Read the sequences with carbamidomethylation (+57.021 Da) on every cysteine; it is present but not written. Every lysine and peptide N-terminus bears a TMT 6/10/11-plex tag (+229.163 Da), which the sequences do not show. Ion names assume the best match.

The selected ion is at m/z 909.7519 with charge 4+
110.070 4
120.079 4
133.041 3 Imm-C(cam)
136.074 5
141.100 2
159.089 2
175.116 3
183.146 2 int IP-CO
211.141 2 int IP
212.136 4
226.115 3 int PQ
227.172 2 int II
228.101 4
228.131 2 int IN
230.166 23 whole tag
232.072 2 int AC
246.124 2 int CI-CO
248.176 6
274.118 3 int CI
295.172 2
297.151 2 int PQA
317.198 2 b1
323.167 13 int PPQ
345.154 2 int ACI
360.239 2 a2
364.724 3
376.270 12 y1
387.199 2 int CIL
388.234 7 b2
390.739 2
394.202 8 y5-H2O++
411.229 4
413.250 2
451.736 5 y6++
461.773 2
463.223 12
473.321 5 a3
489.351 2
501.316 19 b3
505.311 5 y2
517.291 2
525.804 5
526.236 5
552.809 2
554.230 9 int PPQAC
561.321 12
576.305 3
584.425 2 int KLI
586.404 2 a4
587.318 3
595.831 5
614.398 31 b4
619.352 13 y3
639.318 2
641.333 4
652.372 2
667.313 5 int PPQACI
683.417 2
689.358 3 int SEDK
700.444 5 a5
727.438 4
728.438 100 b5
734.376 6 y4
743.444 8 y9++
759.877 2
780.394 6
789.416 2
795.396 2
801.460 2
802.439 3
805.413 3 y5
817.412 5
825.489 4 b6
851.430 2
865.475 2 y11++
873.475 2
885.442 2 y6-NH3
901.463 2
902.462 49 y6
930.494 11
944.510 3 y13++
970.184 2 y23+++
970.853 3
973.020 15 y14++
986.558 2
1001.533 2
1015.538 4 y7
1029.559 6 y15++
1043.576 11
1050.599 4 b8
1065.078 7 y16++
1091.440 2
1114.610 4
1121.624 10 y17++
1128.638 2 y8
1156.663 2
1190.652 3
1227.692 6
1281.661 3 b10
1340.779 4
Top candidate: SAIINPPQACILAIGASEDKLIPADNEK
Match probability: 99%
Mods: only the fixed ones | Calculated mass: 3635.0213 Da | Precursor mass error: -11.8 ppm | Share of listed intensity explained: 69% | Protein match: Dihydrolipoyllysine-residue acetyltransferase component of pyruvate dehydrogenase complex, mitochondrial (Dlat, Q8BMF4) | Species: Mus musculus | Precursor neutral mass: 3634.978 Da | Residues the ladder does not order: P7-Q8, A9-C10, A16-S17, E18-D19

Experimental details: This sample is of Mus musculus origin. Experimental condition: run type: fraction series; material: striatum; mixed conditions: vehicle + L-dopa and sitagliptin + L-dopa; fraction: fraction 09. Peptides were produced with trypsin as the protease. MS/MS on Orbitrap Exploris 240, fragmentation by HCD.